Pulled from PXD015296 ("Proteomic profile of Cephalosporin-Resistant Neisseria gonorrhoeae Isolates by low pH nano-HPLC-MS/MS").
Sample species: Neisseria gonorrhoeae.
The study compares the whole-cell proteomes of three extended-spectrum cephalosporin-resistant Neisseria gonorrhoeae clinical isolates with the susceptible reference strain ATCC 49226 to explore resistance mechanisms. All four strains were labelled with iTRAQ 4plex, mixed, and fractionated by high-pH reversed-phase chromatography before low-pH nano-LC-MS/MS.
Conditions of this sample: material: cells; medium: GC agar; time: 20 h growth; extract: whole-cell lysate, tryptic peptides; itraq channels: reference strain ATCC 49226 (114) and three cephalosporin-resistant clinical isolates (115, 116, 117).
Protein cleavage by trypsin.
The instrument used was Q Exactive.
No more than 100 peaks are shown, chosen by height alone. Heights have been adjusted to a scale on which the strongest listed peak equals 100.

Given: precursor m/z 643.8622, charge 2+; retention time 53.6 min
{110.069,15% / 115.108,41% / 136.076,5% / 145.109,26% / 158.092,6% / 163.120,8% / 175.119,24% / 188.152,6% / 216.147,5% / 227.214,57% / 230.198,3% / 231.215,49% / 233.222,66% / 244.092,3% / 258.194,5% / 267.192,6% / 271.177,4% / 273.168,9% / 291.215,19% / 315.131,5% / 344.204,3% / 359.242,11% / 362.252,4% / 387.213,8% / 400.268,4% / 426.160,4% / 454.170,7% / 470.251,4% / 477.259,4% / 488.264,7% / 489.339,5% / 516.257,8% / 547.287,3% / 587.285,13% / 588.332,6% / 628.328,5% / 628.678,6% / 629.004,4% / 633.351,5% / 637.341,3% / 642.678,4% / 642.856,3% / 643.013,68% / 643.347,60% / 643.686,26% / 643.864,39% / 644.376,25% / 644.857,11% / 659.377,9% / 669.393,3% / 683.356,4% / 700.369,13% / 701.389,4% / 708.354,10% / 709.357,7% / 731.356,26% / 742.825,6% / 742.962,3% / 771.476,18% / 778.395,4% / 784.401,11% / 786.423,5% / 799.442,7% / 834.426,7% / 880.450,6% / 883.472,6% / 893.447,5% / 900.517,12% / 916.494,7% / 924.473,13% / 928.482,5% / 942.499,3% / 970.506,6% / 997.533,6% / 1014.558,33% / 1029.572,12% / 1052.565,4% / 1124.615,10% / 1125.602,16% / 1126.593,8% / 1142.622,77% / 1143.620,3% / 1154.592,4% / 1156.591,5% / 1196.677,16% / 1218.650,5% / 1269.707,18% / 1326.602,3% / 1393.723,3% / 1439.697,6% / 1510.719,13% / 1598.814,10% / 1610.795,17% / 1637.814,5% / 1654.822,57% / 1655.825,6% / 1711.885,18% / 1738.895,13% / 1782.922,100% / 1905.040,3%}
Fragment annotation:
175.119,y1 +R
359.242,y3 +AL
771.476,y7
900.517,y8 +E
1014.558,y9 +N
273.168,b1 +(+144.10)-Q
387.213,b2 +N
516.257,b3 +E
587.285,b4 +A
700.369,b5 +L
799.442,b6 +V
928.482,b7 +E
158.092,y1-NH3
271.177,y2-NH3
883.472,y8-NH3
997.533,y9-NH3
683.356,b5-NH3
488.264,a3
643.864,p^2+
145.109,intact tag
115.108,reporter
Interpretation: (+144.10)-QNEALVEALR 0.99
Mods: an iTRAQ 4-plex tag on the N-terminus
Molecular formula: C52[13C]3H95N16[15N]O18
Monoisotopic mass: 1285.7112 Da
Explained intensity: 22%
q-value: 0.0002
Precursor neutral mass: 1285.710 Da